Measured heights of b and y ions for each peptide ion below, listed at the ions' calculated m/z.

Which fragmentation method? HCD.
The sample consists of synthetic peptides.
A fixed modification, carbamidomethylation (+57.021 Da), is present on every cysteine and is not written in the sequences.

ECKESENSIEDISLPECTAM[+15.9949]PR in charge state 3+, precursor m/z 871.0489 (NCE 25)
175.119|1.3 <y1>
272.172|8.6 <y2>
419.207|2.8 <y3>
489.213|59.9 <y8(2+)>
539.229|2.0 <b9(2+)>
545.755|5.9 <y9(2+)>
591.292|3.8 <y5>
603.751|1.9 <b10(2+)>
634.250|2.0 <b5>
661.264|19.6 <b11(2+)>
717.806|5.6 <b12(2+)>
751.323|5.9 <y6>
761.322|8.7 <b13(2+)>
817.864|1.8 <b14(2+)>
877.336|1.9 <b7>
880.365|2.7 <y7>
964.368|2.8 <b8>
977.418|100.0 <y8>
1077.452|2.6 <b9>
1090.502|7.2 <y9>
1177.534|13.8 <y10>
1321.521|5.7 <b11>
1634.721|4.1 <b14>

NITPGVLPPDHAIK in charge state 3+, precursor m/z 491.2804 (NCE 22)
147.113|1.9 <y1>
228.134|30.8 <b2>
260.197|0.6 <y2>
292.164|0.2 <y5(2+)>
329.182|12.5 <b3>
331.234|0.4 <y3>
340.690|0.2 <y6(2+)>
389.216|40.4 <y7(2+)>
445.758|5.2 <y8(2+)>
468.293|10.7 <y4>
483.256|1.7 <b5>
495.293|0.4 <y9(2+)>
523.803|2.7 <y10(2+)>
572.330|63.3 <y11(2+)>
582.325|16.3 <b6>
583.320|5.2 <y5>
622.854|100.0 <y12(2+)>
663.364|1.3 <b13(2+)>
680.373|12.6 <y6>
695.409|6.5 <b7>
777.425|44.9 <y7>
890.509|6.0 <y8>
989.578|0.4 <y9>
1046.599|1.0 <y10>

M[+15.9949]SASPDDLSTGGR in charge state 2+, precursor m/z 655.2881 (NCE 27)
175.119|0.7 <y1>
232.140|1.2 <y2>
235.075|48.8 <b2>
289.162|3.5 <y3>
306.112|23.5 <b3>
390.210|4.9 <y4>
393.144|24.7 <b4>
459.220|18.4 <y9(2+)>
477.242|11.2 <y5>
502.736|5.6 <y10(2+)>
538.254|0.7 <y11(2+)>
590.326|8.3 <y6>
705.353|8.3 <y7>
720.250|1.4 <b7>
820.380|4.5 <y8>
833.335|1.1 <b8>
917.432|100.0 <y9>
1004.464|59.2 <y10>
1075.501|24.2 <y11>
1162.533|7.8 <y12>

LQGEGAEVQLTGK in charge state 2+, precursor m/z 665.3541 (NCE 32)
147.113|5.5 <y1>
204.134|22.2 <y2>
242.150|51.7 <b2>
299.171|13.0 <b3>
305.182|21.1 <y3>
418.266|17.6 <y4>
428.214|5.2 <b4>
485.235|1.4 <b5>
546.325|21.3 <y5>
608.812|3.2 <y12(2+)>
645.393|16.9 <y6>
685.315|1.3 <b7>
774.436|17.3 <y7>
784.384|7.2 <b8>
845.473|8.0 <y8>
902.494|38.4 <y9>
912.442|1.2 <b9>
1031.537|8.9 <y10>
1088.558|100.0 <y11>
1216.617|1.9 <y12>

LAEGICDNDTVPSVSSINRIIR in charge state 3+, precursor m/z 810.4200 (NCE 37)
175.119|48.0 <y1>
185.128|44.6 <b2>
314.171|15.5 <b3>
371.193|26.9 <b4>
621.370|100.0 <y11(2+)>
670.904|16.7 <y12(2+)>
721.428|50.2 <y13(2+)>
778.941|23.7 <y14(2+)>
835.963|62.1 <y15(2+)>
893.476|24.7 <y16(2+)>
973.492|71.4 <y17(2+)>
1058.544|22.2 <y19(2+)>
1241.732|21.5 <y11>

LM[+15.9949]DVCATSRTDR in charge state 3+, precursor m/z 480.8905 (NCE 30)
175.119|12.2 <y1>
261.127|5.1 <b2>
317.667|0.4 <y5(2+)>
368.191|1.7 <y6(2+)>
376.154|3.4 <b3>
391.194|0.5 <y3>
403.709|5.0 <y7(2+)>
483.725|18.8 <y8(2+)>
533.259|28.8 <y9(2+)>
590.772|100.0 <y10(2+)>
664.290|38.2 <y11(2+)>

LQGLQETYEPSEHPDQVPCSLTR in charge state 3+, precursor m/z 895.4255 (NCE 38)
175.119|20.2 <y1>
242.150|52.6 <b2>
276.167|3.9 <y2>
299.171|77.9 <b3>
476.283|5.4 <y4>
636.313|5.4 <y5>
655.320|9.3 <y11(2+)>
733.366|74.5 <y6>
763.357|5.3 <y13(2+)>
811.883|21.3 <y14(2+)>
832.435|14.3 <y7>
960.493|45.0 <y8>
1008.460|3.1 <y17(2+)>
1075.520|11.3 <y9>
1172.573|100.0 <y10>
1309.632|13.5 <y11>
1438.674|3.6 <y12>
1622.759|19.0 <y14>

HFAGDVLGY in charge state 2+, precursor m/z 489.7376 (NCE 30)
182.081|97.8 <y1>
239.103|99.5 <y2>
285.135|24.6 <b2>
314.148|2.0 <b6(2+)>
352.187|5.0 <y3>
356.172|4.5 <b3>
370.690|0.6 <b7(2+)>
399.201|0.6 <b8(2+)>
413.193|2.7 <b4>
528.220|40.2 <b5>
627.289|100.0 <b6>
740.373|35.8 <b7>
797.394|18.8 <b8>

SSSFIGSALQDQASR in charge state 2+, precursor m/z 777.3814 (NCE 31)
175.071|4.9 <b2>
175.119|6.8 <y1>
262.103|8.2 <b3>
262.151|4.8 <y2>
333.188|5.2 <y3>
409.172|17.1 <b4>
461.247|14.7 <y4>
488.246|0.7 <y9(2+)>
522.256|5.3 <b5>
573.299|3.8 <y11(2+)>
576.274|12.0 <y5>
579.277|0.9 <b6>
646.833|0.9 <y12(2+)>
666.309|1.2 <b7>
704.332|18.0 <y6>
737.346|1.2 <b8>
817.416|22.2 <y7>
850.430|1.1 <b9>
888.453|18.6 <y8>
975.485|20.8 <y9>
1032.507|100.0 <y10>
1145.591|24.8 <y11>
1292.659|3.1 <y12>
1379.691|1.9 <y13>

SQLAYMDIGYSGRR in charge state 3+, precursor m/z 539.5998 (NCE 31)
175.119|4.5 <y1>
216.098|39.6 <b2>
319.672|0.3 <y5(2+)>
329.182|7.3 <b3>
348.183|2.3 <y6(2+)>
400.219|1.4 <b4>
404.725|29.8 <y7(2+)>
462.238|4.4 <y8(2+)>
475.274|0.9 <y4>
527.759|11.5 <y9(2+)>
609.290|36.2 <y10(2+)>
638.337|1.1 <y5>
644.809|66.0 <y11(2+)>
695.358|2.4 <y6>
701.351|100.0 <y12(2+)>
808.442|2.0 <y7>
923.469|1.2 <y8>

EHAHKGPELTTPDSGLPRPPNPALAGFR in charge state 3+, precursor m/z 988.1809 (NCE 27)
175.119|1.9 <y1>
267.109|3.2 <b2>
338.146|4.6 <b3>
475.205|6.7 <b4>
520.288|0.8 <y10(2+)>
603.300|11.8 <b5>
646.865|0.8 <y12(2+)>
660.321|2.2 <b6>
775.434|13.9 <y15(2+)>
881.473|2.6 <y17(2+)>
931.997|0.7 <y18(2+)>
962.487|1.2 <b18(2+)>
982.521|100.0 <y19(2+)>
1039.063|1.0 <y20(2+)>
1039.568|5.1 <y10>
1059.540|1.6 <b20(2+)>
1152.111|4.4 <y22(2+)>
1180.621|18.0 <y23(2+)>
1244.669|4.0 <y24(2+)>
1413.676|2.0 <b13>

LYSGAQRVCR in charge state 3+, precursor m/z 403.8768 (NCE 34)
175.119|11.5 <y1>
277.155|1.9 <b2>
295.663|1.0 <y4(2+)>
335.150|3.5 <y2>
395.211|2.7 <y6(2+)>
423.722|8.6 <y7(2+)>
434.218|3.5 <y3>
467.238|100.0 <y8(2+)>
548.769|57.9 <y9(2+)>

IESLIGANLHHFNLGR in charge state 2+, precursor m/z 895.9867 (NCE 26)
175.119|9.2 <y1>
232.140|10.5 <y2>
243.134|17.1 <b2>
330.166|34.1 <b3>
345.224|6.2 <y3>
443.250|26.7 <b4>
459.267|18.6 <y4>
554.294|5.5 <y9(2+)>
556.334|5.5 <b5>
589.812|4.0 <y10(2+)>
606.336|32.5 <y5>
618.323|36.4 <y11(2+)>
674.865|29.8 <y12(2+)>
684.393|3.2 <b7>
731.407|16.9 <y13(2+)>
743.395|53.0 <y6>
774.923|53.9 <y14(2+)>
798.436|7.2 <b8>
839.445|17.8 <y15(2+)>
880.454|46.5 <y7>
911.520|7.3 <b9>
993.538|16.4 <y8>
1048.579|21.4 <b10>
1107.581|27.0 <y9>
1178.618|15.9 <y10>
1185.637|15.2 <b11>
1235.639|100.0 <y11>
1332.706|7.9 <b12>
1348.723|28.6 <y12>
1548.839|3.4 <y14>
1559.833|6.2 <b14>

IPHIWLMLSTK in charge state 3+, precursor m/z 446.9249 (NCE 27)
147.113|12.9 <y1>
211.144|6.2 <b2>
224.642|2.0 <y4(2+)>
248.160|13.1 <y2>
290.162|5.0 <y5(2+)>
324.187|12.4 <b5(2+)>
335.193|39.2 <y3>
348.203|23.3 <b3>
448.277|59.9 <y4>
461.287|11.1 <b4>
564.815|24.5 <y9(2+)>
579.317|63.8 <y5>
613.342|100.0 <y10(2+)>
647.366|43.3 <b5>
692.401|19.4 <y6>
760.450|28.5 <b6>
878.480|22.8 <y7>
891.491|8.6 <b7>
991.565|29.7 <y8>
1128.623|2.3 <y9>